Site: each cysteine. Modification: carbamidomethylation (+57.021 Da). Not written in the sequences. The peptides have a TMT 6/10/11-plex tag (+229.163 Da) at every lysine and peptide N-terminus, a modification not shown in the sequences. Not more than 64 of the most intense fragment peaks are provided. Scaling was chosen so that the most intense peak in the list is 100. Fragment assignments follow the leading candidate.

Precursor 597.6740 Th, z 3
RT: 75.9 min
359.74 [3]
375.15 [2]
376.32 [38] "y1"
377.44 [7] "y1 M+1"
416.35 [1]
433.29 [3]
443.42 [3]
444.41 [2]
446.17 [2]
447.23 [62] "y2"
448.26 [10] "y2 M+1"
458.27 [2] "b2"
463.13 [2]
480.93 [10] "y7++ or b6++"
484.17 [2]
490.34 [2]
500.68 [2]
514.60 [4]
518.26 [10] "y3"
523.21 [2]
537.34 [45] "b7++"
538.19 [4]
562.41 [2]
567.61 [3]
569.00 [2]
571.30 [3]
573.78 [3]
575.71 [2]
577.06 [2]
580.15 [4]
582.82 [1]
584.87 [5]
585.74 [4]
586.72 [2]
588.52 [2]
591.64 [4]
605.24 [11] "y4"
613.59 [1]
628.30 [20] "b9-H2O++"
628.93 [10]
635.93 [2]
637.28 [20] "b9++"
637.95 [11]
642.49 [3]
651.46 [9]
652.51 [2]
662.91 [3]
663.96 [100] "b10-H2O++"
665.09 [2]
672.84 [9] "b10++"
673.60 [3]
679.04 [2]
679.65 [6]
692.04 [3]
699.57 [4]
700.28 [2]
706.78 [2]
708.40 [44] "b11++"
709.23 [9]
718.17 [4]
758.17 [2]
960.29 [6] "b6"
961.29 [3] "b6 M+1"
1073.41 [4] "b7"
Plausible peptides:
#1 NNEIMELLSAAK	0.99
PTMs: only the fixed ones | Molecular formula: C72[13C]8H137N17[15N]2O24S | Monoisotopic mass: 1790.0014 Da | Error: -0.7 ppm | Backbone bonds with an ion: 7 of 11 | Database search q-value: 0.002 | Protein: Ankyrin repeat- and BTB/POZ domain-containing protein 3 (ABTB3, A6QL63) | Species: Homo sapiens | Neutral mass: 1790.000 Da

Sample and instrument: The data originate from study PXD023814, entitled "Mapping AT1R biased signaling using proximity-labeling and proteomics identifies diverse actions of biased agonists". The sample derives from Homo sapiens. The study maps proteins near the angiotensin II type 1 receptor (AT1R) after stimulation with six ligands of different bias (full agonist, partial agonist, G protein-biased and beta-arrestin-biased agonists) at 90 s, 10 min and 60 min, using APEX peroxidase proximity labeling in receptor-overexpressing cells. Biotinylated proteins were enriched and quantified by multiplexed TMT proteomics, with four independent experiments per time point. Digestion enzyme: trypsin. Spectra were acquired by CID fragmentation. Expect fragment mass errors of up to 0.5 m/z.